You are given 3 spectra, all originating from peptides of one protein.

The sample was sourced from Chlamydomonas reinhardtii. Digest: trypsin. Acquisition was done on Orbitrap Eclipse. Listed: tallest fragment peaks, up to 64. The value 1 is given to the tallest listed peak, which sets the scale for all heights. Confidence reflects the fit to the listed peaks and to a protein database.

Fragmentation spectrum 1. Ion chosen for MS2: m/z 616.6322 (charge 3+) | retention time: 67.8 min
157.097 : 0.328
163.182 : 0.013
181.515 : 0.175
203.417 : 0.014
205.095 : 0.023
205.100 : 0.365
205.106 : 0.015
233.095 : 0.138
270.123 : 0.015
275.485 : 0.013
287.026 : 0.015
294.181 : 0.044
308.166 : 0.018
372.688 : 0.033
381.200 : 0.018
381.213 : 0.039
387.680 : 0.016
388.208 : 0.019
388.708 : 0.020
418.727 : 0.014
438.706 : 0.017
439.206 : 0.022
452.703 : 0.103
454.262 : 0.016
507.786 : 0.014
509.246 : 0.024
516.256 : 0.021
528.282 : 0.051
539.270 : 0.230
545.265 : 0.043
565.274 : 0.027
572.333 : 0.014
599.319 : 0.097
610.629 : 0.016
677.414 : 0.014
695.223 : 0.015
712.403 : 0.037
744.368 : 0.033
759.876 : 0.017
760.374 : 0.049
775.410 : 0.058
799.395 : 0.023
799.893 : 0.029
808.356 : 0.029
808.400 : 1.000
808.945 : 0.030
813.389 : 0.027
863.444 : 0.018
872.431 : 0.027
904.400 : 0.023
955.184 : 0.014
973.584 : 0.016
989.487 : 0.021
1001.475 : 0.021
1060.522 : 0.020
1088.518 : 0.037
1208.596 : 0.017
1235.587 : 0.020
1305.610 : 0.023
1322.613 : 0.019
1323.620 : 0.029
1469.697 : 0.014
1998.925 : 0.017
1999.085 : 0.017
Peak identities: [(294.181, "y2 +FK"), (381.213, "y3 +S"), (528.282, "y4 +F"), (599.319, "y5 +A"), (712.403, "y6 +L"), (872.431, "y7 +C(+57.02)"), (1001.475, "y8 +E"), (759.876, "y12^2"), (808.400, "y13^2 +P"), (539.270, "y13^3"), (233.095, "b2 +TM"), (799.395, "y13-18^2"), (799.893, "y13-17^2"), (205.100, "a2"), (610.629, "parent-18^3"), (516.256, "internal-PFRD"), (744.368, "internal-PFRDVE")]
Possible sequences:
  TMPFRDVEC(+57.02)LAFSFK (99%)

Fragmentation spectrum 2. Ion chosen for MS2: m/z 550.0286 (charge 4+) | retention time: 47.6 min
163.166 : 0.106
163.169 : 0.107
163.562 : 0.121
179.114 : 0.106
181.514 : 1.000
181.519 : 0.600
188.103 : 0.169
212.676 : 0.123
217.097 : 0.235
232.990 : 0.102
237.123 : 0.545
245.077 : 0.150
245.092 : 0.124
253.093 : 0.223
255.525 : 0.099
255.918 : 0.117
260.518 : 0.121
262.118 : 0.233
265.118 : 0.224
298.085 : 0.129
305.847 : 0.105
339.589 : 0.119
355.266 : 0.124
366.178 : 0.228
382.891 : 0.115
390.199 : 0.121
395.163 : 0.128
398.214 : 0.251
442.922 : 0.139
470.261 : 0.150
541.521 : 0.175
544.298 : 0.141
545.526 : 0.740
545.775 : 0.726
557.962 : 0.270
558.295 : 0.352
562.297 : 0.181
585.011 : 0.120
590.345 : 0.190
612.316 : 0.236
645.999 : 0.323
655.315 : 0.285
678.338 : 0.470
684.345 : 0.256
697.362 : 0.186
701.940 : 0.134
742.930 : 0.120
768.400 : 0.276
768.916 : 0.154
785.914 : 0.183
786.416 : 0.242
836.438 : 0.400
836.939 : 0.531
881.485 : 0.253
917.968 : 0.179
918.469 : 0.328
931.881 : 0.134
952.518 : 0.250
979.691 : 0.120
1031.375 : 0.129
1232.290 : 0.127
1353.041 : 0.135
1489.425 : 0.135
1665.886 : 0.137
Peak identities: [(398.214, "y3 +HNK"), (655.315, "y5 +EQ"), (768.400, "y6 +L"), (881.485, "y7 +I"), (952.518, "y8 +A"), (590.345, "y10^2 +KV"), (442.922, "y11^3 +F"), (785.914, "y13^2 +DE"), (836.438, "y14^2 +T"), (557.962, "y14^3"), (917.968, "y15^2 +Y"), (612.316, "y15^3"), (645.999, "y16^3 +T"), (262.118, "b2 +FN"), (245.092, "b2-17"), (545.526, "parent-18^4"), (545.775, "parent-17^4"), (558.295, "y14^3 13C"), (786.416, "y13^2 13C"), (836.939, "y14^2 13C"), (918.469, "y15^2 13C")]
Possible sequences:
  FNTYTDEFKVAILEQHNK (99%)

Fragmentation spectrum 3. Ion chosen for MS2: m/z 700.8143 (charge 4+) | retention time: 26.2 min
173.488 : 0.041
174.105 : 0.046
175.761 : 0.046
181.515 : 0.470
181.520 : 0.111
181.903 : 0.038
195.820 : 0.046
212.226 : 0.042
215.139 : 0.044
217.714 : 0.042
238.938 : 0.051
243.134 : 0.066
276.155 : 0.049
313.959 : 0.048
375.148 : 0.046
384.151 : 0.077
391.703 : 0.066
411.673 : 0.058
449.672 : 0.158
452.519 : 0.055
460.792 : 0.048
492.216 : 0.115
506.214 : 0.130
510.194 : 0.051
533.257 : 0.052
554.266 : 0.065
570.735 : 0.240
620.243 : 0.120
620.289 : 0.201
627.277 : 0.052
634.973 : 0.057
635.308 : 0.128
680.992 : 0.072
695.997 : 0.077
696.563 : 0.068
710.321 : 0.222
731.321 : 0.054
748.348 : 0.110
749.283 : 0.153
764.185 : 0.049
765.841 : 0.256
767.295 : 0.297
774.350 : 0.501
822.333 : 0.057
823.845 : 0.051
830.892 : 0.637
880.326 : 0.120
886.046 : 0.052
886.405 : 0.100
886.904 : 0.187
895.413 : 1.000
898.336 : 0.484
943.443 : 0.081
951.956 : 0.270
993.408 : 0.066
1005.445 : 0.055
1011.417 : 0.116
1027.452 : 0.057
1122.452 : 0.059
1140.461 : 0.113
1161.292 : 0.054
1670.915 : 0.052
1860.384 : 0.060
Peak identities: [(276.155, "y2 +EK"), (533.257, "y4 +QE"), (620.289, "y5 +S"), (748.348, "y6 +Q"), (1005.445, "y8 +EQ"), (710.321, "y11^2 +ERE"), (774.350, "y12^2 +Q"), (830.892, "y13^2 +L"), (554.266, "y13^3"), (895.413, "y14^2 +E"), (951.956, "y15^2 +I"), (634.973, "y15^3"), (767.295, "b6"), (384.151, "b6^2"), (898.336, "b7 +M"), (449.672, "b7^2"), (1011.417, "b8 +I"), (506.214, "b8^2"), (1140.461, "b9 +E"), (570.735, "b9^2"), (627.277, "b10^2 +L"), (731.321, "y6-17"), (765.841, "y12-17^2"), (886.405, "y14-18^2"), (886.904, "y14-17^2"), (943.443, "y15-17^2"), (620.243, "b5-18"), (749.283, "b6-18"), (375.148, "b6-18^2"), (880.326, "b7-18"), (993.408, "b8-18"), (1122.452, "b9-18"), (696.563, "parent-17^4"), (215.139, "internal-IE-28"), (243.134, "internal-IE"), (510.194, "internal-HQDE"), (635.308, "y15^3 13C")]
Possible sequences:
  EQHQDEMIELQEREEQQSQEEK (99%)

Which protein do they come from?
Dynein regulatory complex subunit 3 (DRC3, A8IVX2).

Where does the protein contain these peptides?
TMPFRDVECLAFSFK (41-55), EQHQDEMIELQEREEQQSQEEK (205-226), FNTYTDEFKVAILEQHNK (280-297).

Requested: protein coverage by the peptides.
Coverage 10% (55/524 residues).